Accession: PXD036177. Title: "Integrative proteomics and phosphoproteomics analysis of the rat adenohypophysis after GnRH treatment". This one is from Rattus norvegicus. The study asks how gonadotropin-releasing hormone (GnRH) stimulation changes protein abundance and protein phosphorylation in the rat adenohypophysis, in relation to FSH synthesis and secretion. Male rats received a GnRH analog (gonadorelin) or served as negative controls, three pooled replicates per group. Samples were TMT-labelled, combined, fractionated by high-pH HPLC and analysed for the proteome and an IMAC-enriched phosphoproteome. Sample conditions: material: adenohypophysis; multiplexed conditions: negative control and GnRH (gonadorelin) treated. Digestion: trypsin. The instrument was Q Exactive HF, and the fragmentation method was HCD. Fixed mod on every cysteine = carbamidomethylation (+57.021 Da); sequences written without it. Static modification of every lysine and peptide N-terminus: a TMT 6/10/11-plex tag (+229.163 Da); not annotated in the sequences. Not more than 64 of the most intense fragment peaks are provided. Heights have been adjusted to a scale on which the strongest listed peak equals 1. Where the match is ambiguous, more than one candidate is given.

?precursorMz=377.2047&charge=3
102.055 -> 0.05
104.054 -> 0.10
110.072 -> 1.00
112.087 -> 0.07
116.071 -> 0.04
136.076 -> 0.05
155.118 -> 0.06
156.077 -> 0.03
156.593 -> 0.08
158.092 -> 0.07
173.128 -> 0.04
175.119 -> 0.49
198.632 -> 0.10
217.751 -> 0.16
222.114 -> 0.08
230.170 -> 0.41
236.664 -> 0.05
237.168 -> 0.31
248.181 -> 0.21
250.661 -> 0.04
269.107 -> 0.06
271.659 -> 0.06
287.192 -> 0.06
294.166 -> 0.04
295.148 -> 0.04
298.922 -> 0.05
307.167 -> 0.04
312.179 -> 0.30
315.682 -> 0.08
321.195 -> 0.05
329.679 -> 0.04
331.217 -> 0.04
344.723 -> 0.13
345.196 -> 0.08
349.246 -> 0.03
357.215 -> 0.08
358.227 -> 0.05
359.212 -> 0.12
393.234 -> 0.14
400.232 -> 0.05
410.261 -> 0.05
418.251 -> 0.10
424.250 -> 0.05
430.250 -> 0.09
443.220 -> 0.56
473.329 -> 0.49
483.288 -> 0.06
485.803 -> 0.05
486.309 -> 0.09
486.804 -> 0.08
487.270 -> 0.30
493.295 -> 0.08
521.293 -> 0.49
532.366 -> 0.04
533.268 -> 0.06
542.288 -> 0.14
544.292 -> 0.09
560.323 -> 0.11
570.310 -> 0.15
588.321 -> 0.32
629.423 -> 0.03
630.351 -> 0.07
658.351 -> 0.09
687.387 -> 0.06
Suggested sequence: EAGTVMHR
Reliability: confident, 99%
Matched intensity: 54%
Backbone bonds with an ion: 7 of 7
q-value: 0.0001
Protein: BBSome complex member BBS1 (Bbs1, A6HZ05)
Observed mass: 1128.592 Da
Order taken from the database: none
Peak assignments: 110.072 is Imm-H, 443.220 is y3, 175.119 is y1, 230.170 is intact tag, 588.321 is b4, 312.179 is y2, 487.270 is b3, 570.310 is b4-H2O, 542.288 is y4, 359.212 is b1, 560.323 is a4, 104.054 is Imm-M, 430.250 is b2, 222.114 is y3^2+, 156.593 is y2^2+, 158.092 is y1-NH3, 112.087 is Imm-R-NH3, 687.387 is b5, 269.107 is internal MH, 102.055 is Imm-E, 294.166 is y2-H2O, 331.217 is a1, 295.148 is y2-NH3